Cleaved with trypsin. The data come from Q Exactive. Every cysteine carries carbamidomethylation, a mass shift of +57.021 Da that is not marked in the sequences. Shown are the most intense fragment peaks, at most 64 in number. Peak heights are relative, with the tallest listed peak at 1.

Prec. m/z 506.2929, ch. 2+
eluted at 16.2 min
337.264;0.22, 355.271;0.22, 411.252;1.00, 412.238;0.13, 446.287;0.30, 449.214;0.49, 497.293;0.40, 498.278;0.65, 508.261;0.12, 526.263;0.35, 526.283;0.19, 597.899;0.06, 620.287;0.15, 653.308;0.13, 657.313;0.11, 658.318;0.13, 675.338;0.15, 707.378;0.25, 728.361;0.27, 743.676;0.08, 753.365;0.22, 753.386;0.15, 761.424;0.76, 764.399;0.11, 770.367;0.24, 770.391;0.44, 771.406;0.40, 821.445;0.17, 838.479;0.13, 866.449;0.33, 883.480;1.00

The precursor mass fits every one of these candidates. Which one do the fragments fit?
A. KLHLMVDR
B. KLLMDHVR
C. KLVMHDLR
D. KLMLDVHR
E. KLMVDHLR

Choice B (KLLMDHVR).

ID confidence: very strong
Peak identities: y3+ = 411.25; y7+ = 883.48; y6+ = 770.39; p-H2O++ = 497.29; y7-NH3+ = 866.45; b3+ = 355.27; y6-NH3+ = 753.37; b3-H2O+ = 337.26; y4+ = 526.28; y4-H2O+ = 508.26; y5+ = 657.31